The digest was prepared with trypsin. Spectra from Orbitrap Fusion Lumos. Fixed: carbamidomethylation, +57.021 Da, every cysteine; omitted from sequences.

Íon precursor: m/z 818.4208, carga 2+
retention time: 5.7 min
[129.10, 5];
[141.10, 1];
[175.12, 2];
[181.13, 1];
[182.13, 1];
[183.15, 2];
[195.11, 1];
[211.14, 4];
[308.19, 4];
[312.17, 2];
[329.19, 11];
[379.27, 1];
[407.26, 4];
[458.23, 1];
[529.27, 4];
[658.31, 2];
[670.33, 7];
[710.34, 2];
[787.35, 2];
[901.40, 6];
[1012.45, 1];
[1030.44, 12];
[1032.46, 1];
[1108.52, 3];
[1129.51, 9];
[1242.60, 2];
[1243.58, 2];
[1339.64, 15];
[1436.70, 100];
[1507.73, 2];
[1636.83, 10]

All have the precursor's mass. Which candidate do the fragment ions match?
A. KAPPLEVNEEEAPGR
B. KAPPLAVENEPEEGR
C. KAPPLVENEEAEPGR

C - KAPPLVENEEAEPGR. Number of matched b and y ions: 12 for A, 7 for B and 14 for C.

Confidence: 0.99
Peak labels: 175.12 y1, 329.19 y3, 458.23 y4, 529.27 y5, 658.31 y6, 787.35 y7, 901.40 y8, 1030.44 y9, 1129.51 y10, 1242.60 y11, 1339.64 y12, 670.33 y12^2, 1436.70 y13, 1507.73 y14, 312.17 y3-17, 710.34 y13-17^2, 182.13 b2-18, 183.15 internal-PL-28, 195.11 internal-PP, 211.14 internal-PL, 308.19 internal-PPL, 407.26 internal-PPLV